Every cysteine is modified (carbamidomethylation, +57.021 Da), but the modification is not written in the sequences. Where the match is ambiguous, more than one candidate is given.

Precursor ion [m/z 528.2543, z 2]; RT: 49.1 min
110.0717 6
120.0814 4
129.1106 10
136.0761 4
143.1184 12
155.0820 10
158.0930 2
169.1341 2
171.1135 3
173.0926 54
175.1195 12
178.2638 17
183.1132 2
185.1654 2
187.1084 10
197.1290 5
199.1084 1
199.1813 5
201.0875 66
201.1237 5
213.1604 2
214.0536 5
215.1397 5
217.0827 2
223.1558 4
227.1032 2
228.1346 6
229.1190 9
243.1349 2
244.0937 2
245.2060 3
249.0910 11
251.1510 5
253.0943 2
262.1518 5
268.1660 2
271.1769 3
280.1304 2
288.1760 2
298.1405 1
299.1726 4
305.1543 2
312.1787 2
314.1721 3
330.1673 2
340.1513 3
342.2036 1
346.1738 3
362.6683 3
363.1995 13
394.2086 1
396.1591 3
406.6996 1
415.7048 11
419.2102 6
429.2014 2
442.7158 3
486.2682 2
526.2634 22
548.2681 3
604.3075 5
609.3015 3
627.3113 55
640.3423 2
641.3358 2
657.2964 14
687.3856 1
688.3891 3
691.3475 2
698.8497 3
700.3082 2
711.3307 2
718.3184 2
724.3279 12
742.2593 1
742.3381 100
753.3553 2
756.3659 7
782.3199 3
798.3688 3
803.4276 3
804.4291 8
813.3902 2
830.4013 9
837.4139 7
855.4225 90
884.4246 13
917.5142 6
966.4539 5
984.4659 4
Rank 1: AEIDTYTSR, probability 0.99
PTMs: none; Formula: C44H70N12O18; Theoretical neutral mass: 1054.4931 Da; Cleavages seen: 8 of 8; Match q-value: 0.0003; Species: Rhizobium etli; Residues the ladder does not order: none
Fragment annotation: y6+ (742.3381); y7+ (855.4225); b2+ (201.0875); y5+ (627.3113); a2+ (173.0926); y4+ (526.2634); y3+ (363.1995); y1+ (175.1195); y6-H2O+ (724.3279); internal-ID (229.1190); y7-H2O+ (837.4139); y7-H2O++ (419.2102); internal-ID-CO (201.1237); y8-H2O+ (966.4539); internal-EI-CO (215.1397); y2+ (262.1518); y8+ (984.4659); immonium Y (136.0761); y6-H2O++ (362.6683); y5-H2O+ (609.3015); b3+ (314.1721); y3-NH3+ (346.1738); y5-H2O++ (305.1543); internal-DT (217.0827); internal-IDT (330.1673); internal-EI (243.1349); b4+ (429.2014); y1-NH3+ (158.0930)

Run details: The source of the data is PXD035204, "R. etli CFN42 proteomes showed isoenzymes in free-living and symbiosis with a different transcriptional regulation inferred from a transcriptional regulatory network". The sample was prepared from Rhizobium etli CFN 42. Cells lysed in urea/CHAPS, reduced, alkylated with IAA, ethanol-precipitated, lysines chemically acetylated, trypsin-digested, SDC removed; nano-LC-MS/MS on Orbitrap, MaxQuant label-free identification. Experimental condition: strain: CFN42; material: free-living cells; setting: free-living culture; time: 6 h growth; medium: minimal medium with ammonium chloride and succinate. Digested with trypsin. Data were collected with HCD fragmentation on LTQ.